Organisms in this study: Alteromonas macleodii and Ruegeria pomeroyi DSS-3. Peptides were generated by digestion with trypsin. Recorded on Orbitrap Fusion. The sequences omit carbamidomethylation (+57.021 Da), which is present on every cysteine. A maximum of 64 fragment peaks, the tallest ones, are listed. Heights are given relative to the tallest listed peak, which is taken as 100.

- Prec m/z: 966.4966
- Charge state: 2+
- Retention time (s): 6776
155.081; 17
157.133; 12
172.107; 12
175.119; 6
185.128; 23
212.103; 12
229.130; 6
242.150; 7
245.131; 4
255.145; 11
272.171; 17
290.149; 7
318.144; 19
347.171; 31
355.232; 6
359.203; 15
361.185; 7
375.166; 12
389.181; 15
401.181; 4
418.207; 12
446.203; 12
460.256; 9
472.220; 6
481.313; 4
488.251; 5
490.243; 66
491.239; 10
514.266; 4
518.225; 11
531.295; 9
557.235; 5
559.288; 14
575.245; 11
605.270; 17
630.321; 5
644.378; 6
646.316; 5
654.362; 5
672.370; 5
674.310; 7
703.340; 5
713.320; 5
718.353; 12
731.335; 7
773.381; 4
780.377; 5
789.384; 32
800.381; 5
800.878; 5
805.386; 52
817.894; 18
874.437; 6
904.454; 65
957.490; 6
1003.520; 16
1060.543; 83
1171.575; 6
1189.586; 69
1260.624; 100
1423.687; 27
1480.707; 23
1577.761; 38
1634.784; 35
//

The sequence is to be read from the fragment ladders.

Precursor m/z = 966.4966, charge = 2+, neutral mass = 1930.979 Da.

Starting from water plus a proton (19.018), the y series reads from the C-terminus:
y1 175.119: +156.101 = R
y2 272.171: +97.052 = P
y3 359.203: +87.032 = S
y4 490.243: +131.040 = M
y5 605.270: +115.027 = D
y6 718.353: +113.083 = L/I
y7 805.386: +87.033 = S
y8 904.454: +99.068 = V
y9 1003.520: +99.066 = V
y10 1060.543: +57.023 = G
y11 1189.586: +129.043 = E
y12 1260.624: +71.038 = A
y13 1423.687: +163.063 = Y
y14 1480.707: +57.020 = G
y15 1577.761: +97.054 = P
y16 1634.784: +57.023 = G
From the last y ion to the intact peptide (MH+): 297.20 = unidentified residues

b series (read from the N-terminus; start 1.007, a proton):
b2 185.128: +184.121 = a mass that would fit A + L/I
b4 355.232: +170.104 = a mass that would fit A + V, or G + L/I
b? 672.370: +317.138 = a mass that would fit M + W

Joining the ladders at b 185.128 and y 1634.784: 113.08 = L/I

Putting the steps together: <gap 184.121>LGPGYAEGVVSLDMSPR. This is not a full sequence. I and L are not distinguished.

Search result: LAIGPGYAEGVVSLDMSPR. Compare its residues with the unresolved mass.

The gap of 184.121 is LA, calculated 184.121.
The whole peptide comes to 1930.982 Da, against 1930.979 measured.

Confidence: 99%
What each peak is: 155.081 (int GP), 157.133 (a2), 175.119 (y1), 185.128 (b2), 212.103 (int GPG), 242.150 (int AIG), 255.145 (y2-17), 272.171 (y2), 318.144 (int PGY), 355.232 (b4), 359.203 (y3), 375.166 (int GPGY), 389.181 (int PGYA), 490.243 (y4), 518.225 (int PGYAE), 575.245 (int PGYAEG), 605.270 (y5), 644.378 (a7), 654.362 (b7-18), 672.370 (b7), 703.340 (y13-18^2+), 718.353 (y6), 780.377 (y15-18^2+), 789.384 (y15^2+), 805.386 (y7), 817.894 (y16^2+), 874.437 (y17^2+), 904.454 (y8), 957.490 (p-18^2+), 1003.520 (y9), 1060.543 (y10), 1171.575 (y11-18), 1189.586 (y11), 1260.624 (y12), 1423.687 (y13), 1480.707 (y14), 1577.761 (y15), 1634.784 (y16)